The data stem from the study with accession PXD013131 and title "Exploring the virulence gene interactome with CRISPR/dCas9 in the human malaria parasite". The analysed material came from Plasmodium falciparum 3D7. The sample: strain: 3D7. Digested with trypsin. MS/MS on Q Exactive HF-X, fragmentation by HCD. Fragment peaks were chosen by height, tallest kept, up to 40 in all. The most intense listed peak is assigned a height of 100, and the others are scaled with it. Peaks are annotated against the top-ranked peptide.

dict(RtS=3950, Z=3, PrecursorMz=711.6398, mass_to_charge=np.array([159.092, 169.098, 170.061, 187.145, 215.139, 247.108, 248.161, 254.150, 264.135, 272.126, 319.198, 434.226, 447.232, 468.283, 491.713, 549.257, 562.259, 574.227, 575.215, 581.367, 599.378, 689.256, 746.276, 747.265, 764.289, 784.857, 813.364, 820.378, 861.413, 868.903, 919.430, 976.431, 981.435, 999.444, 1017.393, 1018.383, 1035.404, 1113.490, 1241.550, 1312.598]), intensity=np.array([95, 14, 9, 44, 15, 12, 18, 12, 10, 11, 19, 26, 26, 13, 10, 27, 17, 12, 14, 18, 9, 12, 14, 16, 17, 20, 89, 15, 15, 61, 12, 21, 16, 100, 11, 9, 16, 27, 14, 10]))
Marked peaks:
159.09,imm. W
248.16,y2+
264.14,a2+
272.13,internal-N[+0.9840]GV
319.20,y3+
434.23,y4+
491.71,y8-NH3++
549.26,y5+
574.23,b5-H2O+
575.22,b5-NH3+
689.26,b6-H2O+
746.28,b7-H2O+
747.27,b7-NH3+
764.29,b7+
813.36,y7+
981.44,y8-H2O+
999.44,y8+
1017.39,b10-H2O+
1018.38,b10-NH3+
1035.40,b10+
Peptide matches: {"QYANDN[+0.9840]GVDGVWTYDDATK": 0.85}
Modified residues: deamidation on N6 | Monoisotopic mass: 2131.8971 Da | Error: +0.2 ppm